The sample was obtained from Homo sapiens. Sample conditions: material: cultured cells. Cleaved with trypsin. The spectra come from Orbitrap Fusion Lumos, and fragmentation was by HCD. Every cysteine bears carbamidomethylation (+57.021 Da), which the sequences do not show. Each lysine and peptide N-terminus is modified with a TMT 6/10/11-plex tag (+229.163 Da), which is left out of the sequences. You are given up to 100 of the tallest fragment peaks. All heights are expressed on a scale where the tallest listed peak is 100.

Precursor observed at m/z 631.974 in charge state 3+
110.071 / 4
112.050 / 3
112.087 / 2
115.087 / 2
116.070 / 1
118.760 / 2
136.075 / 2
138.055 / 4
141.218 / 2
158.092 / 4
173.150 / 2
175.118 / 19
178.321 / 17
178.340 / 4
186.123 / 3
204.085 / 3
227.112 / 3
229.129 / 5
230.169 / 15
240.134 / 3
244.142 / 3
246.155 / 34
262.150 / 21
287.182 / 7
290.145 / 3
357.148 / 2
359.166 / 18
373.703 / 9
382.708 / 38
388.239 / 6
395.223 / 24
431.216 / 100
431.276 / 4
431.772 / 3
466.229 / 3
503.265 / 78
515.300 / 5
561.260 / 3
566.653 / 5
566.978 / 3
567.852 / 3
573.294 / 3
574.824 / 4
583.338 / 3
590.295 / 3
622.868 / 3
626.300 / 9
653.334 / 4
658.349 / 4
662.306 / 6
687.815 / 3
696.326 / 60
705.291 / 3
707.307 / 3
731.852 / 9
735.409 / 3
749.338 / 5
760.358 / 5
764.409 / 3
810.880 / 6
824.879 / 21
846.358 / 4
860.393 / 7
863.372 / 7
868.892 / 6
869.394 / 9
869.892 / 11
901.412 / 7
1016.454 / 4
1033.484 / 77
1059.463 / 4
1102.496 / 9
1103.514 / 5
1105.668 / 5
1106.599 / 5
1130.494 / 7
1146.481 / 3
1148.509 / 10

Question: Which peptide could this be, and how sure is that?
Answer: SADSRN[+0.9840]GLNSTEGEAR
Probability correct: 99%

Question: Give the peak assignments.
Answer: imm. R-NH3 at 112.087, y1-NH3+ at 158.092, y1+ at 175.118, y2-NH3+ at 229.129, cleaved tag at 230.169, y2+ at 246.155, DSR internal at 359.166, b5++ at 373.703, b2+ at 388.239, b6++ at 431.216, b3+ at 503.265, y5+ at 561.260, b9++ at 573.294, b4+ at 590.295, precursor-NH3+++ at 626.300, y6+ at 662.306, y13-NH3++ at 687.815, y13++ at 696.326, b12++ at 731.852, y7+ at 749.338, b13++ at 760.358, b14++ at 824.879, y8-NH3+ at 846.358, b15++ at 860.393, y8+ at 863.372, b7-NH3+ at 901.412, y10-NH3+ at 1016.454, y10+ at 1033.484, y11-H2O+ at 1130.494, y11+ at 1148.509

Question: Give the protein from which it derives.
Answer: BTB/POZ domain-containing protein KCTD3 (KCTD3, Q9Y597), residues 145 to 160.

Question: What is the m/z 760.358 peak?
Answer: You are looking at b13++ at m/z 760.358, which corresponds to the first 13 residues (SADSRNGLNSTEG), charge 2+.

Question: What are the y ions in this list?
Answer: y1, y2, y5, y6, y7, y8, y10, y11 and y13.